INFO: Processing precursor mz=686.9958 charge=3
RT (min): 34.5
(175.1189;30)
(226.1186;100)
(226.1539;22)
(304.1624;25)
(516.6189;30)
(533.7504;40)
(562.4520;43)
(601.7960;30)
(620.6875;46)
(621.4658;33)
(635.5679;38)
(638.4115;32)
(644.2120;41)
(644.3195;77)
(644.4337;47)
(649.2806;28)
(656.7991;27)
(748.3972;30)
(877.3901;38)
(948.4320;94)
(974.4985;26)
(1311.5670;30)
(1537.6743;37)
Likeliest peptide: KPAPQPEPEHAEVSEEER
Match probability: 0.99
Theoretical neutral mass: 2057.9654 Da | Bonds covered: 9 of 17 | Measured neutral mass: 2057.966 Da
Annotation: y1 (175.1189); b2 (226.1539); y2 (304.1624); y5 (649.2806); b7 (748.3972); y7 (877.3901); y8 (948.4320); b9 (974.4985); y11 (1311.5670); y13 (1537.6743)

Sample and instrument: The biological material was derived from Chlamydomonas reinhardtii. Sample conditions: material: soluble secretome of mating gametes; extract: SDS-PAGE gel slice, tryptic digest. Digestion enzyme: trypsin. Instrument | Orbitrap Fusion.